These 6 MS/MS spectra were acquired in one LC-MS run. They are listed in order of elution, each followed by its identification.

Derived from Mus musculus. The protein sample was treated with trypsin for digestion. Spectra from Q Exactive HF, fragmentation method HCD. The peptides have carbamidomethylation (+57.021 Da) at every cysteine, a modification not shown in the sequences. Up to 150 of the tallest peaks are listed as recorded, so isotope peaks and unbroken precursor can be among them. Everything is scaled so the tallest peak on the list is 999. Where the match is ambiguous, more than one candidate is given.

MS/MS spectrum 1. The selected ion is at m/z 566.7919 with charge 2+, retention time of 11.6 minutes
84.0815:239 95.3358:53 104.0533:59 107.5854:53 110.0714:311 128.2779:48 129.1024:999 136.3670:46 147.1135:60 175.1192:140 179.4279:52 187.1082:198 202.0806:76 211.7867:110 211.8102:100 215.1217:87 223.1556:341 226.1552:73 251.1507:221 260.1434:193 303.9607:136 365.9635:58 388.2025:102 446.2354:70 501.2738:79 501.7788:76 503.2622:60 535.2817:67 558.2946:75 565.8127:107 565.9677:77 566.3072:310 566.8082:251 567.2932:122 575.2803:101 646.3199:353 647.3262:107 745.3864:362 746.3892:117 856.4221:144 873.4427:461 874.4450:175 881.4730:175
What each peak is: imm. K-17 84.0815; imm. M 104.0533; y1 175.1192; b2 260.1434; b3 388.2025; y4 446.2354; y9^2 501.2738; y9^2 M+1 501.7788; y5 575.2803; y6 646.3199; y6 M+1 647.3262; y7 745.3864; y7 M+1 746.3892; y8-17 856.4221; y8 873.4427; y8 M+1 874.4450
Leading candidate: MKQVAEEAAR
Posterior probability: 0.99

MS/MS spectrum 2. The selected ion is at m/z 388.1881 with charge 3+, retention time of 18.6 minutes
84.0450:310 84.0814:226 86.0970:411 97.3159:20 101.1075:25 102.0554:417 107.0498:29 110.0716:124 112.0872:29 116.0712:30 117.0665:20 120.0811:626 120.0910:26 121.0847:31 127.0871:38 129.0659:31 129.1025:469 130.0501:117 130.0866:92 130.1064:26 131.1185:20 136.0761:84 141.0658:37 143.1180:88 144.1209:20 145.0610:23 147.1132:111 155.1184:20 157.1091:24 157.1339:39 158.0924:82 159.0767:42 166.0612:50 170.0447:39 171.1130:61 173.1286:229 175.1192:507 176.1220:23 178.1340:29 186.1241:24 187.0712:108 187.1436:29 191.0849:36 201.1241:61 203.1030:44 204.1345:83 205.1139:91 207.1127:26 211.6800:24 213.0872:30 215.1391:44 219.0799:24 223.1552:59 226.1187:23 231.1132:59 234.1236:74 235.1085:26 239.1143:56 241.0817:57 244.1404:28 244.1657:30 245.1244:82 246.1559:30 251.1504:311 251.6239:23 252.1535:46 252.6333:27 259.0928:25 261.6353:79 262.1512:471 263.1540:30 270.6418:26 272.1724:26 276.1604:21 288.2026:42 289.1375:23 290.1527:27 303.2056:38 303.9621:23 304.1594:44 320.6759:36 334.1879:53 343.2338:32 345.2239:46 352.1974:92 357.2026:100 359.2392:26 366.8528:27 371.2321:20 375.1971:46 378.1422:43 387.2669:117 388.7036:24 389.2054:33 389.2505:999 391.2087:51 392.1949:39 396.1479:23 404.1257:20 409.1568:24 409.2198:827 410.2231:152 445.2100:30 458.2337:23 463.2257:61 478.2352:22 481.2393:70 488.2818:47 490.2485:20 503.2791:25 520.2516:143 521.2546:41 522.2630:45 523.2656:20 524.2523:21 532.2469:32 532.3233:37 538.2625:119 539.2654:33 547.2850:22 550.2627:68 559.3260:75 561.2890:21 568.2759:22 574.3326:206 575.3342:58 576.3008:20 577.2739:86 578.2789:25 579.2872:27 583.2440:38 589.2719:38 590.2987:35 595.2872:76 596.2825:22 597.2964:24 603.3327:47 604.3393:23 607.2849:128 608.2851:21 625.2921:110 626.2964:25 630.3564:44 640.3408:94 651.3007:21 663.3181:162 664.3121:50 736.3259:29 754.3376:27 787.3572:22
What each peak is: imm. E-18 84.0450; imm. L/I 86.0970; imm. E 102.0554; imm. H 110.0716; imm. R-17 112.0872; SG-28 internal 117.0665; imm. F 120.0811; imm. F M+1 121.0847; SG internal 145.0610; y1-18 157.1091; y1-17 158.0924; GE-28 internal 159.0767; y1 175.1192; y1 M+1 176.1220; GE internal 187.0712; y3^2 205.1139; FS-28 internal 207.1127; a2 223.1552; FS internal 235.1085; HT internal 239.1143; y2-18 244.1404; y2-17 245.1244; b2 251.1504; b2 M+1 252.1535; y2 262.1512; y2 M+1 263.1540; y5-18^2 289.1375; b3-18 334.1879; b3 352.1974; y3-18 391.2087; y3-17 392.1949; y3 409.2198; y3 M+1 410.2231; b4-18 463.2257; b4 481.2393; y4-18 520.2516; y4-18 M+1 521.2546; y4 538.2625; y4 M+1 539.2654; b5-18 550.2627; b5 568.2759; y5-18 577.2739; y5-18 M+1 578.2789; y5 595.2872; a6 597.2964; b6-18 607.2849; b6-18 M+1 608.2851; b6 625.2921; b6 M+1 626.2964; y6-18 664.3121; b7-18 736.3259; b7 754.3376
Leading candidate: LHTESGEFSR
Posterior probability: 0.99

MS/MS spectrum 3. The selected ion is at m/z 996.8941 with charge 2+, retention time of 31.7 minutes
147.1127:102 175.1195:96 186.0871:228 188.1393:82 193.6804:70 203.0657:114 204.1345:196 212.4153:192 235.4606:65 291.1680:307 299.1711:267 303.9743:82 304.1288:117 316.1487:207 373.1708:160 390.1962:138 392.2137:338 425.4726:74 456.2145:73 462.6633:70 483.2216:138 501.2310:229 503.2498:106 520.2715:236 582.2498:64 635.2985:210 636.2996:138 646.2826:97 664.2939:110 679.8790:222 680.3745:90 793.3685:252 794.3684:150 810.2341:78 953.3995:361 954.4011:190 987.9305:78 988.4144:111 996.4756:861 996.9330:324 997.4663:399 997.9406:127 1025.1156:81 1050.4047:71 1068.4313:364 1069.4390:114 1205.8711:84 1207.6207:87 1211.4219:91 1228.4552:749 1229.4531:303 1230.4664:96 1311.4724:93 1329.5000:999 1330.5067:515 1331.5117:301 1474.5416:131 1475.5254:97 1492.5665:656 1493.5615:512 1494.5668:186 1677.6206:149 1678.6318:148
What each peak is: y1 147.1127; GQ internal 186.0871; b2 203.0657; y2 204.1345; y3 291.1680; IGQ internal 299.1711; b3 316.1487; b4 373.1708; y4 392.2137; b5-18 483.2216; b5 501.2310; y5-17 503.2498; y5 520.2715; y6 635.2985; a6 636.2996; b6-18 646.2826; b6 664.2939; y8 793.3685; y8 M+1 794.3684; y9 953.3995; y9 M+1 954.4011; y10-18 1050.4047; y10 1068.4313; y10 M+1 1069.4390; y11-17 1211.4219; y11 1228.4552; y11 M+1 1229.4531; y11 M+2 1230.4664; y12 1329.5000; y12 M+1 1330.5067; y12 M+2 1331.5117; y13 1492.5665; y13 M+1 1493.5615; y13 M+2 1494.5668
Leading candidate: SDIGQYTCDCGTDQTSGK
Posterior probability: 0.90

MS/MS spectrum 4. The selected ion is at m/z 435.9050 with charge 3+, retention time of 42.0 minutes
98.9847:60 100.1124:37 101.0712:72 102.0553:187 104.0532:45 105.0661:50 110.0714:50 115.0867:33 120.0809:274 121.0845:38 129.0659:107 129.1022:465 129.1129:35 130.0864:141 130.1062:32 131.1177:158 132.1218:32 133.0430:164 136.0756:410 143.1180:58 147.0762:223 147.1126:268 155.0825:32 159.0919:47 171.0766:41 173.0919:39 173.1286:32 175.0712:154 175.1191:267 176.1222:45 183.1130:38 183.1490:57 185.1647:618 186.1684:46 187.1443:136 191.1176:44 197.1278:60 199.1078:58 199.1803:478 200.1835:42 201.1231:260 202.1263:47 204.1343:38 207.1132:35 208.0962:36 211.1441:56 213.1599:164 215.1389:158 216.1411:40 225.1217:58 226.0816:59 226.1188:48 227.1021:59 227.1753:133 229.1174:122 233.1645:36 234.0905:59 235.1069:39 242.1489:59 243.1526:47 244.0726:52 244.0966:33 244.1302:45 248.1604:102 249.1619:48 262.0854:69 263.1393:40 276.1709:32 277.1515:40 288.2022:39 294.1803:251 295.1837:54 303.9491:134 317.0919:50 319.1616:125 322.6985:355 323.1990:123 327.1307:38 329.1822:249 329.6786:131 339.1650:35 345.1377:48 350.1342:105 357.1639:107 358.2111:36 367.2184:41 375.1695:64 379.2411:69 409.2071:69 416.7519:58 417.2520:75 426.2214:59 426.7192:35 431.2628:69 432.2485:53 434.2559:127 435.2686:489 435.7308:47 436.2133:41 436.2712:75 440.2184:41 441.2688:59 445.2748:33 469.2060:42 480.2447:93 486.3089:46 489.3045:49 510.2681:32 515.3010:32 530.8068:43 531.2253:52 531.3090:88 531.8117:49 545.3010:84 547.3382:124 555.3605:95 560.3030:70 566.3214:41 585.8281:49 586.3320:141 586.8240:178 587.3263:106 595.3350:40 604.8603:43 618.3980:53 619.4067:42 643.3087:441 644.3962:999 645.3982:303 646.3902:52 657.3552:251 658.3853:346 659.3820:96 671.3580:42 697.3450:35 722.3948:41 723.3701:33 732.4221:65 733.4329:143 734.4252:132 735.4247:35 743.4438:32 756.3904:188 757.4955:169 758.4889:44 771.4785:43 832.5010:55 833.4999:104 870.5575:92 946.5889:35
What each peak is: imm. M 104.0532; imm. R 129.1129; imm. C(cam) 133.0430; a2 147.0762; b2 175.0712; y1 175.1191; y1 M+1 176.1222; b3-18 317.0919; y5^2 322.6985; y5^2 M+1 323.1990; CTI internal 375.1695; y6^2 379.2411; y3 434.2559; y8^2 486.3089; b5-18 531.2253; y4 547.3382; y9^2 566.3214; y5 644.3962; y5 M+1 645.3982; y7 870.5575
Leading candidate: SSCTIIPLMKR
Posterior probability: 0.99

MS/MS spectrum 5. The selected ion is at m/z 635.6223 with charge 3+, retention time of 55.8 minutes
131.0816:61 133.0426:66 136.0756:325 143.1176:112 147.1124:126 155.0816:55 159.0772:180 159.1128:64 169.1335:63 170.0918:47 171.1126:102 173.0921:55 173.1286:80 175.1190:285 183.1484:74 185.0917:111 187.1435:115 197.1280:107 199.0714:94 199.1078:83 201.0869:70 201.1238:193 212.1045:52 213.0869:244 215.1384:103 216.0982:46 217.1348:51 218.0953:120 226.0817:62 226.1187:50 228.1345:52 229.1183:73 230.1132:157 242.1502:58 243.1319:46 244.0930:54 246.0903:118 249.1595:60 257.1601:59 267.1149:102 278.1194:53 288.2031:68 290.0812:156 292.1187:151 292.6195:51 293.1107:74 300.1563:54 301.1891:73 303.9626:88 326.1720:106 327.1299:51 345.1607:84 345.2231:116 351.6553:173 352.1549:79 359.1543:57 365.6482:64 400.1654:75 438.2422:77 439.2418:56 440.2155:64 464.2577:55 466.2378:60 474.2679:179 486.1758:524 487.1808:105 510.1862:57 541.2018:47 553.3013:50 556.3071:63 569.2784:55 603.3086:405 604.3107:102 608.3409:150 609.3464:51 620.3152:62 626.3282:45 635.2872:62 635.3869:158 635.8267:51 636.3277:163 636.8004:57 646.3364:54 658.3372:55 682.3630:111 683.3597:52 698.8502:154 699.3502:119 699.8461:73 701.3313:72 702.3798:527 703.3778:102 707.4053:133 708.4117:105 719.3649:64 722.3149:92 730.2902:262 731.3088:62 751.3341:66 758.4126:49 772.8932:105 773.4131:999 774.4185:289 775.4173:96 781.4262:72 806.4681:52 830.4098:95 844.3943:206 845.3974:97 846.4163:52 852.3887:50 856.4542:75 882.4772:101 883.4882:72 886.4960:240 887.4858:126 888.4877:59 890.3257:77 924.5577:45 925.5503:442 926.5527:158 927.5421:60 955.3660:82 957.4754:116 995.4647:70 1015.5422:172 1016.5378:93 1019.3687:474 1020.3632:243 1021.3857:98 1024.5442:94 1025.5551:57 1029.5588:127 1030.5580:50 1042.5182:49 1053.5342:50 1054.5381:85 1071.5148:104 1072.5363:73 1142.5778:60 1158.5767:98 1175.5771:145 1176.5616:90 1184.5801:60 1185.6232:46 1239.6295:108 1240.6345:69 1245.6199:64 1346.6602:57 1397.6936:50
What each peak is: imm. C(cam) 133.0426; y1 175.1190; y2-17 257.1601; b5^2 292.1187; b5^2 M+1 292.6195; AVE internal 300.1563; y3 345.2231; b6^2 365.6482; y4 474.2679; b4 486.1758; b4 M+1 487.1808; b8^2 510.1862; y5 603.3086; y5 M+1 604.3107; y6 702.3798; y6 M+1 703.3778; b6 730.2902; y7 773.4131; y7 M+1 774.4185; y7 M+2 775.4173; y8 886.4960; b7 890.3257; b8-64 955.3660; y9 1015.5422; y9 M+1 1016.5378; b8 1019.3687; b8 M+1 1020.3632; y10 1175.5771
Leading candidate: HSM[Oxidation]NPFCEIAVEEAVR
Posterior probability: 0.90

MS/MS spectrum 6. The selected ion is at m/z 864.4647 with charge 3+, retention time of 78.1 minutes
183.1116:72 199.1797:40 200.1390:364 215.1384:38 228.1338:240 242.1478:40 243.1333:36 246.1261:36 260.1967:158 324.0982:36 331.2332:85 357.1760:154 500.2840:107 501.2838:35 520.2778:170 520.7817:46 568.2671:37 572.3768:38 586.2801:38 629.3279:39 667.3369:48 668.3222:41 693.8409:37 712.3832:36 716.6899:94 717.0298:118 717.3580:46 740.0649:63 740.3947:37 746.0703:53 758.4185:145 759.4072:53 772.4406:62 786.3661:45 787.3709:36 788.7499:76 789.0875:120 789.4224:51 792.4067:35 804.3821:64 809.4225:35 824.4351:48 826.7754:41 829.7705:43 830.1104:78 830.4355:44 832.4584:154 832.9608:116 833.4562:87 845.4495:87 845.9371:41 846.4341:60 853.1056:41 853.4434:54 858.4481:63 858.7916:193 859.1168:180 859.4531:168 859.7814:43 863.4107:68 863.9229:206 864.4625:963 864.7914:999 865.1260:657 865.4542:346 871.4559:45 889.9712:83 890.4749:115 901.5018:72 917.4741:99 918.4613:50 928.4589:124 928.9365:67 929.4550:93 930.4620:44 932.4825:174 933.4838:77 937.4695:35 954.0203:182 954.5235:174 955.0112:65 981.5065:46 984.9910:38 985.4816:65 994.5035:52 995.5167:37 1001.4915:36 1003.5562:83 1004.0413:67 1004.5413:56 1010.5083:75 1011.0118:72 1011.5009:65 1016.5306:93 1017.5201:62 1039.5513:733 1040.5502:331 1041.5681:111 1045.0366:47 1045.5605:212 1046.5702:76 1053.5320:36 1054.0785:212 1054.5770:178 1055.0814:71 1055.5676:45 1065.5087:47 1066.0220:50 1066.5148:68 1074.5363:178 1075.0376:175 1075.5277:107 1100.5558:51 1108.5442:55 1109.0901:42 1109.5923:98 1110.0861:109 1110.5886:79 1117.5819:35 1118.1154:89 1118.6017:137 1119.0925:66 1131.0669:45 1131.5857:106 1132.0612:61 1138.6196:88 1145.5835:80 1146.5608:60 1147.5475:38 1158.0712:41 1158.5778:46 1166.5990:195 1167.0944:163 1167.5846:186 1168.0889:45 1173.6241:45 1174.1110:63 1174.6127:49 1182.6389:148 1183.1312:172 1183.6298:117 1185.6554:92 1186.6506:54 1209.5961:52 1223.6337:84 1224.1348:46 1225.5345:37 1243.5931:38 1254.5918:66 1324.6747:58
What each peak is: a2 200.1390; LE-28 internal 215.1384; b2 228.1338; LQ internal 242.1478; LE internal 243.1333; y2 260.1967; y3 331.2332; b3 357.1760; b5-18 568.2671; y5 572.3768; b5 586.2801; b6-18 667.3369; b6-17 668.3222; y20^3 788.7499; y20^3 M+1 789.0875; y20^3 M+2 789.4224; y14^2 832.4584; y14^2 M+1 832.9608; y14^2 M+2 833.4562; b14^2 845.9371; b14^2 M+1 846.4341; precursor-17^3 858.7916; precursor^3 864.4625; precursor^3 M+1 864.7914; precursor^3 M+2 865.1260; precursor^3 M+3 865.4542; y15^2 889.9712; y15^2 M+1 890.4749; y8 901.5018; b16-17^2 937.4695; y16^2 954.0203; y16^2 M+1 954.5235; b17-18^2 1001.4915; y17^2 1003.5562; b17^2 1010.5083; b17^2 M+1 1011.0118; y9 1016.5306; b9 1041.5681; y18-17^2 1045.5605; y18^2 1054.0785; y18^2 M+1 1054.5770; y18^2 M+2 1055.0814; b18^2 1074.5363; b18^2 M+1 1075.0376; y19-18^2 1109.0901; y19-17^2 1109.5923; y19-17^2 M+1 1110.0861; y19-17^2 M+2 1110.5886; y19^2 1118.1154; b19^2 1131.0669; b20-17^2 1158.0712; b20-17^2 M+1 1158.5778; b20^2 1166.5990; b20^2 M+1 1167.0944; y20-18^2 1173.6241; y20-17^2 1174.1110; y20-17^2 M+1 1174.6127; y20^2 1182.6389; y20^2 M+1 1183.1312; y20^2 M+2 1183.6298
Leading candidate: NLEQTVKDLQHRLDEAEQLALK
Posterior probability: 0.99